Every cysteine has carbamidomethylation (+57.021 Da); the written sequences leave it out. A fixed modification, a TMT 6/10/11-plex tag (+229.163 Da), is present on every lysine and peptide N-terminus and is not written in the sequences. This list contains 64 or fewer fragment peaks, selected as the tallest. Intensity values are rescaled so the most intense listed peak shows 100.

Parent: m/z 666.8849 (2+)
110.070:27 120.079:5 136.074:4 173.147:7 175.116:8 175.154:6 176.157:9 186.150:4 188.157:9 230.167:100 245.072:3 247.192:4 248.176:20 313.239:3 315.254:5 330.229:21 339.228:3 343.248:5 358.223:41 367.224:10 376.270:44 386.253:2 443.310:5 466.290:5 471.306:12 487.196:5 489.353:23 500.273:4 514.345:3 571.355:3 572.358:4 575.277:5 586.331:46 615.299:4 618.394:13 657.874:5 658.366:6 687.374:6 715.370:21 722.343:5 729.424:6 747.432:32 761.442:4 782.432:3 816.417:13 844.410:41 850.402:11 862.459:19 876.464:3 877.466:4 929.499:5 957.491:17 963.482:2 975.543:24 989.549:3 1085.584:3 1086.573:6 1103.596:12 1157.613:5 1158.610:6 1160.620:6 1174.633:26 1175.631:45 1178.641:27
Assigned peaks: 376.270 is y1; 489.353 is y2; 618.394 is y3; 747.432 is y4; 862.459 is y5; 975.543 is y6; 358.223 is b1; 471.306 is b2; 586.331 is b3; 715.370 is b4; 844.410 is b5; 957.491 is b6; 729.424 is y4-H2O; 330.229 is a1; 443.310 is a2; 687.374 is a4; 816.417 is a5; 929.499 is a6; 657.874 is prec-H2O²⁺; 658.366 is prec-NH3²⁺; 245.072 is int DE; 487.196 is int LDEE; 230.167 is intact tag
ID: QLDEEIK
P(correct): 0.50
Not ruled out: QLDEELK (0.50)
Observed mass: 1331.755 Da

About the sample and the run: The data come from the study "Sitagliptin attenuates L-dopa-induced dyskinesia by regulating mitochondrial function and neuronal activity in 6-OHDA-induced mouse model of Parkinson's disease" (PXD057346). Material from Mus musculus was analysed. Recorded for this sample: run type: fraction series; material: striatum; mixed conditions: vehicle + L-dopa and sitagliptin + L-dopa; fraction: fraction 01. Proteins were digested with trypsin. Acquired on Orbitrap Exploris 240 with HCD.